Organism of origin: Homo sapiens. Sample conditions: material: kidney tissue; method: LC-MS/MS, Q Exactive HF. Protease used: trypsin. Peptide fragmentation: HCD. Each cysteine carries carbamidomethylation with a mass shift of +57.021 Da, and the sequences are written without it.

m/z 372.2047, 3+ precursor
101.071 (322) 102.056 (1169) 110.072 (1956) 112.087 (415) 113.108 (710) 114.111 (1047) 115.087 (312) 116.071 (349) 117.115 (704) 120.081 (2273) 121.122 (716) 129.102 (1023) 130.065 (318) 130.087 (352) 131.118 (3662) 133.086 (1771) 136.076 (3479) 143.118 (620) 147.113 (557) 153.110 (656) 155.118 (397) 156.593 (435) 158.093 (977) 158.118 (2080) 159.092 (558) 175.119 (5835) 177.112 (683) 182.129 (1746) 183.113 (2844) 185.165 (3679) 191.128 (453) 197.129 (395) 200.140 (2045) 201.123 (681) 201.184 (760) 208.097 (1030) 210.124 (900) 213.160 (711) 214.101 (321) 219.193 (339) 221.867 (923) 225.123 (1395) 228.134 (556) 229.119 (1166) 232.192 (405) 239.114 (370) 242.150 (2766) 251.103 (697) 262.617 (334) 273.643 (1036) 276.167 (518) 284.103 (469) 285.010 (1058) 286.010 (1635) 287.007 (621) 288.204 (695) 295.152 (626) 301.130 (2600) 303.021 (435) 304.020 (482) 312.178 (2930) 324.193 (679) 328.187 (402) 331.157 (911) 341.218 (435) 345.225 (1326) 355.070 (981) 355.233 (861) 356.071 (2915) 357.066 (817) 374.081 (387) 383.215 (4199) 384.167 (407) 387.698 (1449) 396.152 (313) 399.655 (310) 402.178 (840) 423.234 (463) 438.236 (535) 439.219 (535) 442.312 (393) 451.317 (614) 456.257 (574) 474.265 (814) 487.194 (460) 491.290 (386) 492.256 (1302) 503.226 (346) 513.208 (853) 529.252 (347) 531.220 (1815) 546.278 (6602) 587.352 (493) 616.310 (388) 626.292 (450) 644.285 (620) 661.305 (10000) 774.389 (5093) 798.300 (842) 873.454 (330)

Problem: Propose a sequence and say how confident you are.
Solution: LQVLDYAHR
Probability: 99%

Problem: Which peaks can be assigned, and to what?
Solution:
  101.07 Q immonium
  110.07 H immonium
  112.09 R-NH3 immonium
  136.08 Y immonium
  156.59 y2++
  158.09 y1-NH3
  175.12 y1
  185.17 int(VL-CO)
  200.14 int(QV-CO)
  201.12 int(LD-CO)
  213.16 int(VL)
  225.12 b2-NH3
  228.13 int(QV)
  229.12 int(LD)
  242.15 b2
  273.64 y4++
  295.15 y2-NH3
  312.18 y2
  324.19 b3-NH3
  328.19 int(VLD)
  331.16 y5++
  341.22 b3
  383.22 y3
  387.70 y6++
  487.19 int(DYAH)
  492.26 y8-H2O++
  529.25 y4-NH3
  546.28 y4
  644.29 y5-NH3
  661.31 y5
  774.39 y6
  873.45 y7

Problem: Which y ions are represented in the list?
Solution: y1, y2, y3, y4, y5, y6 and y7.

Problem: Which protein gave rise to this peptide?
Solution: Rho guanine nucleotide exchange factor 15 (ARHGEF15, O94989), residues 682 to 690.

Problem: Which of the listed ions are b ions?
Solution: b2 and b3.